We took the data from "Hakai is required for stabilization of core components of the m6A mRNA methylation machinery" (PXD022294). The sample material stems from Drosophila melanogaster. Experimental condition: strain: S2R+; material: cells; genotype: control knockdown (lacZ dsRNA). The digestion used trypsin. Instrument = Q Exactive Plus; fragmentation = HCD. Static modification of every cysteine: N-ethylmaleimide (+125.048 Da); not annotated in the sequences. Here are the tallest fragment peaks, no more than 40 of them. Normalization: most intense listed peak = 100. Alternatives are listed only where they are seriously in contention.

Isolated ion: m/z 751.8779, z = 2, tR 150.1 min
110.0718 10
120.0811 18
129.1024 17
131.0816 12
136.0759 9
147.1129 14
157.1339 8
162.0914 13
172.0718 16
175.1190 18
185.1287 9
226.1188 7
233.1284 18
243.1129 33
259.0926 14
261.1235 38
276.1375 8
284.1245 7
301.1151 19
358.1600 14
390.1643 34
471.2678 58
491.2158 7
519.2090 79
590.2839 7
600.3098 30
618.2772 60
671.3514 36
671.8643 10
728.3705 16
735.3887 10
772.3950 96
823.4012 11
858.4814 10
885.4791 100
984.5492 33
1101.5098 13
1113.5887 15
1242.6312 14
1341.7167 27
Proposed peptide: (+42.01)-FAEEVITAEPAQR
Probability correct: 85%
Also possible: none
Chemical formula: C66H103N17O23
Monoisotopic mass: 1501.7413 Da
Intensity explained: 76%
Backbone bonds with an ion: 9 of 12
Residues whose order the peaks leave open: F1-A2, P10-Q12
What each peak is: y1 at 175.1190, y4 at 471.2678, y5 at 600.3098, y6 at 671.3514, y7 at 772.3950, y8 at 885.4791, y9 at 984.5492, y10 at 1113.5887, y11 at 1242.6312, b2 at 261.1235, b3 at 390.1643, b4 at 519.2090, b5 at 618.2772, b2-H2O at 243.1129, a1 at 162.0914, a2 at 233.1284, a4 at 491.2158, a5 at 590.2839, EE internal at 259.0926, EEV internal at 358.1600, imm F at 120.0811